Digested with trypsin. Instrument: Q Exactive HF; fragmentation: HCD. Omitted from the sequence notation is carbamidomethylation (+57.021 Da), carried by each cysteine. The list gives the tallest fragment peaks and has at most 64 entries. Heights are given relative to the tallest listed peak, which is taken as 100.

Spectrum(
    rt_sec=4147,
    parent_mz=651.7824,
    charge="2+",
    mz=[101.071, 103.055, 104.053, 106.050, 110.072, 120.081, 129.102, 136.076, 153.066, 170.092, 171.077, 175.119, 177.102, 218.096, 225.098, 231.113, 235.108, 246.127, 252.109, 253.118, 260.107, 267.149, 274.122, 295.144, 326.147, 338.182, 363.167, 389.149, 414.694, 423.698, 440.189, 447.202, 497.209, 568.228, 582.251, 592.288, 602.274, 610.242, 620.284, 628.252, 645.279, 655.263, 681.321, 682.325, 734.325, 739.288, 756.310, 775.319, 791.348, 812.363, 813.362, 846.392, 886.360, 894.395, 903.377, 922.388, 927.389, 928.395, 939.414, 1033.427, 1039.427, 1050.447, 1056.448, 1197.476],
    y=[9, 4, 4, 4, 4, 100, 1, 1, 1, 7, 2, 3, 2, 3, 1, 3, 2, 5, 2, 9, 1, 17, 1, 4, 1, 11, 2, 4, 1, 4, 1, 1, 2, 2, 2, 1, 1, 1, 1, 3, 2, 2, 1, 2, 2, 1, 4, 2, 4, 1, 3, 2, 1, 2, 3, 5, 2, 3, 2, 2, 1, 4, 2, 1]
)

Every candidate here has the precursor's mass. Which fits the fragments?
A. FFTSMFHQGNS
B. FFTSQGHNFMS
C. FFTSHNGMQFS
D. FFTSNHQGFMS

Chosen: C (FFTSHNGMQFS).

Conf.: high, 99%
Fragment assignments: F immonium at 120.081; a2 at 267.149; Q immonium at 101.071; y2 at 253.118; b8 at 922.388; M immonium at 104.053; b9 at 1050.447; y1 at 106.050; b2 at 295.144; H immonium at 110.072; b7 at 791.348; y3-H2O at 363.167; b6 at 734.325; internal-HN at 252.109; a8 at 894.395; y2-H2O at 235.108; b9-NH3 at 1033.427; internal-TSH at 326.147; b5 at 620.284; b5-H2O at 602.274; internal-TSHN at 440.189; internal-SH at 225.098; internal-MQ at 260.107; a5 at 592.288